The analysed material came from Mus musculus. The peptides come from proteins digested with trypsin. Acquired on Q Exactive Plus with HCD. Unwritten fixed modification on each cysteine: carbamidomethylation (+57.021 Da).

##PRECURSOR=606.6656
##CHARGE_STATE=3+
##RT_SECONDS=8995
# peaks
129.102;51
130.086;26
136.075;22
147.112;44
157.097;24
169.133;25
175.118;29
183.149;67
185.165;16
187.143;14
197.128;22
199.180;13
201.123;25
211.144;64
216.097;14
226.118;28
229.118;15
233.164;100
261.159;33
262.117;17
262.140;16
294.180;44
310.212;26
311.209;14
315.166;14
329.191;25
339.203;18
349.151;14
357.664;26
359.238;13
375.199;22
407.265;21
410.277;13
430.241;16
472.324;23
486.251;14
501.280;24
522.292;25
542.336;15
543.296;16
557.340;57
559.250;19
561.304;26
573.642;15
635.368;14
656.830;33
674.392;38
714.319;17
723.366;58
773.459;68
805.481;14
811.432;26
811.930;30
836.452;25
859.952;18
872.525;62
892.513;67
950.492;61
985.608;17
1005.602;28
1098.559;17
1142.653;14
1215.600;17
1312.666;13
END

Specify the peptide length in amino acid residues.
Residues: 16.

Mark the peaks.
{"y1-H2O+": 129.102, "y1-NH3+": 130.086, "immonium Y": 136.075, "y1+": 147.112, "a2+": 169.133, "b2+": 197.128, "y2+": 294.180, "y3+": 407.265, "y4+": 522.292, "y15+++": 573.642, "internal PSQYTH": 714.319, "y7+": 805.481, "y14++": 811.432, "y14++ isotope": 811.930, "y15++": 859.952, "y8+": 892.513, "y9+": 1005.602, "y10+": 1142.653}

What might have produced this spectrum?
1) VPSQYTHLSGLLDIFK, probability 0.99